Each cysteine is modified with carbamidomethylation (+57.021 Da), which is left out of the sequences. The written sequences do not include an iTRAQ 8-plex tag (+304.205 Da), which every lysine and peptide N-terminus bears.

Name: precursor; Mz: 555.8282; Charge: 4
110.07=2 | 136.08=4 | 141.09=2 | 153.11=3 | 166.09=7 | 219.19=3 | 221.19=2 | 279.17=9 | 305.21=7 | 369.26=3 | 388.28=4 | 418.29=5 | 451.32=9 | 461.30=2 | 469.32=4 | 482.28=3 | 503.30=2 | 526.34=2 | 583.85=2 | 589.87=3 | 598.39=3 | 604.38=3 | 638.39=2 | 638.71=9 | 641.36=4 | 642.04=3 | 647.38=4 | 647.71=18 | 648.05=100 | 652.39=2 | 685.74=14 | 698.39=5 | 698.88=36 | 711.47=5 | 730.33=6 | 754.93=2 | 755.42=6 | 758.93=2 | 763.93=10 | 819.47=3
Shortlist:
* KSLNDDDLKLF, 99%
Mods: only the fixed ones
Elemental formula: C79[13C]21H166N23[15N]3O29
Calculated monoisotopic mass: 2219.2930 Da
Bond coverage: 9 of 10
Marked peaks:
y1	166.09
y2	279.17
b1++	369.26
b3++	469.32
b4++	526.34
b5++	583.85
b6++	641.36
b9+++	648.05
b10+++	685.74
b7++	698.88
y3	711.47
b8++	755.42

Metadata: The specimen is from Phaeodactylum tricornutum. The sample: material: cells. Enzymatic digestion was performed using trypsin. The peptides were measured on LTQ Orbitrap Velos.